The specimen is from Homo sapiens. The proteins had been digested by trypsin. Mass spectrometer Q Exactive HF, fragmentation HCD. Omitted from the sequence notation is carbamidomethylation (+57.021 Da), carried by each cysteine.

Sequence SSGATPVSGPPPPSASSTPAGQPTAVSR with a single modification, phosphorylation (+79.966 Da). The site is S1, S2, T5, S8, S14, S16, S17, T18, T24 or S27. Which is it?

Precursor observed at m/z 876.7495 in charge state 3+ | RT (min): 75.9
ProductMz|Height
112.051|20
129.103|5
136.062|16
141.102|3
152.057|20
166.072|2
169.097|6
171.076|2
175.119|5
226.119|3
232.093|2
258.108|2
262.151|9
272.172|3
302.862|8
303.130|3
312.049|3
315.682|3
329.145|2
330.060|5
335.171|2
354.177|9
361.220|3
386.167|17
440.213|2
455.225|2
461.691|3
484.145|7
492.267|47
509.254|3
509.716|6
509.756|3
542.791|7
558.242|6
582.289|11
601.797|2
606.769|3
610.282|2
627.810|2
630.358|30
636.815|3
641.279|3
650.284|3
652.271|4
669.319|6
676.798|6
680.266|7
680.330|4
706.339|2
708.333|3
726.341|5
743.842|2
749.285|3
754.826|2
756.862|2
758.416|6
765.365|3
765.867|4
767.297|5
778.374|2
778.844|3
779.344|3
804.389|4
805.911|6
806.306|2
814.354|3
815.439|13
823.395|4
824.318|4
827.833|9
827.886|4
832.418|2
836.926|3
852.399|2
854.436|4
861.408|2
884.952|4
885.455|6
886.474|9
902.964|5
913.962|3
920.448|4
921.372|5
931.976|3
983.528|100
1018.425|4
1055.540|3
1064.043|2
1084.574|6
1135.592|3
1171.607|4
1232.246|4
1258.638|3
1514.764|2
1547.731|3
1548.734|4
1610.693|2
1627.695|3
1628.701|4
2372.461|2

So it is T5: SSGAT(+79.97)PVSGPPPPSASSTPAGQPTAVSR. Evidence: b(3) at 232.093 and b(4) at 303.130. Fits T5. Does not fit S2. Judged by b(5) at 484.145 and b(7) at 680.266, the fit is to T5 and not to S8. Supporting ion data: b(3) at 232.093 and b(4) at 303.130. Fit: T5, not S1.

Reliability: near certain, 98%
Fragment annotation: 141.102 is int(PA-CO); 169.097 is int(PA); 175.119 is y(1); 226.119 is int(QP); 232.093 is b(3); 262.151 is y(2); 303.130 is b(4); 315.682 is y(6)^2+; 354.177 is int(PAGQ); 361.220 is y(3); 386.167 is b(5)-H3PO4; 440.213 is int(PPSAS); 484.145 is b(5); 492.267 is y(10)^2+; 542.791 is y(11)^2+; 582.289 is b(7)-H3PO4; 630.358 is y(6); 652.271 is a(7); 669.319 is b(8)-H3PO4; 680.266 is b(7); 726.341 is b(9)-H3PO4; 749.285 is b(8)-H2O; 758.416 is y(7); 767.297 is b(8); 805.911 is y(17)^2+; 806.306 is b(9)-H2O; 815.439 is y(8); 823.395 is b(10)-H3PO4; 824.318 is b(9); 854.436 is y(18)^2+; 886.474 is y(9); 902.964 is y(19)^2+; 920.448 is b(11)-H3PO4; 921.372 is b(10); 983.528 is y(10); 1018.425 is b(11); 1064.043 is y(23)-H2O^2+; 1084.574 is y(11); 1171.607 is y(12); 1258.638 is y(13); 1547.731 is b(18)-H3PO4; 1548.734 is b(18)-H3PO4 isotope; 1627.695 is b(18)-H2O; 1628.701 is b(18)-H2O isotope